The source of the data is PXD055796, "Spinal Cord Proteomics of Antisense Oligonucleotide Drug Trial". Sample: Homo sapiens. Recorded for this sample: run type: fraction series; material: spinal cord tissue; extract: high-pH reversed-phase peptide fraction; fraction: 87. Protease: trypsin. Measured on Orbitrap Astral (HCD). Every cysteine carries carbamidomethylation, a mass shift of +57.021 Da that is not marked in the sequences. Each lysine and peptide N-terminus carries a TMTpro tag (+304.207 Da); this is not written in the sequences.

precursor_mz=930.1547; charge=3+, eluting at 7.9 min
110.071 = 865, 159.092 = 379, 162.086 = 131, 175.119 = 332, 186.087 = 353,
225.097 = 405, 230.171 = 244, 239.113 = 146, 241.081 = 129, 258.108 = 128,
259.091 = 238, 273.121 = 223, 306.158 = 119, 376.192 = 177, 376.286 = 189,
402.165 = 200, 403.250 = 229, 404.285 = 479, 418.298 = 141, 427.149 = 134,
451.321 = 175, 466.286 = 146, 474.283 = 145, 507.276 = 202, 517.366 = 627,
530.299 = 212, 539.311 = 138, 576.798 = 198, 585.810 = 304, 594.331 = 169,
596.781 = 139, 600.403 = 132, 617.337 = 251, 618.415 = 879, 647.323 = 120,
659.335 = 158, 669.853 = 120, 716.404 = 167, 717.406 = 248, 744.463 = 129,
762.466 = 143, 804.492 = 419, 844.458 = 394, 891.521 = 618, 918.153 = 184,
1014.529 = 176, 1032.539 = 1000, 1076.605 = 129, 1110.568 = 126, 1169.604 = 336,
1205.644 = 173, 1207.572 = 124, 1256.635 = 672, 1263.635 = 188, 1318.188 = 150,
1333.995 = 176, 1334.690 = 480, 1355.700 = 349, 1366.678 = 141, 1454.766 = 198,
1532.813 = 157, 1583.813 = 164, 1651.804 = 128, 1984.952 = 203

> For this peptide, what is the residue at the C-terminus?
The residue is arginine (R).

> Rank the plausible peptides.
VLTWSGQEEVVSHTSQVQLSNR
Certainty: very strong
Other possibilities: n/a

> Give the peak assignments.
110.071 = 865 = imm H, 159.092 = 379 = imm W, 162.086 = 131 = unassigned, 175.119 = 332 = y1, 186.087 = 353 = internal GQ,
225.097 = 405 = internal SH, 230.171 = 244 = unassigned, 239.113 = 146 = internal HT, 241.081 = 129 = internal EE-H2O, 258.108 = 128 = internal QE,
259.091 = 238 = internal EE, 273.121 = 223 = internal SGQ, 306.158 = 119 = unassigned, 376.192 = 177 = y3, 376.286 = 189 = a1,
402.165 = 200 = unassigned, 403.250 = 229 = unassigned, 404.285 = 479 = b1, 418.298 = 141 = unassigned, 427.149 = 134 = unassigned,
451.321 = 175 = unassigned, 466.286 = 146 = unassigned, 474.283 = 145 = unassigned, 507.276 = 202 = unassigned, 517.366 = 627 = b2,
530.299 = 212 = unassigned, 539.311 = 138 = unassigned, 576.798 = 198 = y10-NH3++, 585.810 = 304 = unassigned, 594.331 = 169 = unassigned,
596.781 = 139 = unassigned, 600.403 = 132 = b3-H2O, 617.337 = 251 = y5, 618.415 = 879 = b3, 647.323 = 120 = unassigned,
659.335 = 158 = unassigned, 669.853 = 120 = unassigned, 716.404 = 167 = y6, 717.406 = 248 = unassigned, 744.463 = 129 = unassigned,
762.466 = 143 = unassigned, 804.492 = 419 = b4, 844.458 = 394 = y7, 891.521 = 618 = b5, 918.153 = 184 = unassigned,
1014.529 = 176 = y9-H2O, 1032.539 = 1000 = y9, 1076.605 = 129 = b7, 1110.568 = 126 = unassigned, 1169.604 = 336 = y10,
1205.644 = 173 = b8, 1207.572 = 124 = unassigned, 1256.635 = 672 = y11, 1263.635 = 188 = unassigned, 1318.188 = 150 = unassigned,
1333.995 = 176 = unassigned, 1334.690 = 480 = b9, 1355.700 = 349 = y12, 1366.678 = 141 = unassigned, 1454.766 = 198 = y13,
1532.813 = 157 = b11, 1583.813 = 164 = y14, 1651.804 = 128 = unassigned, 1984.952 = 203 = y18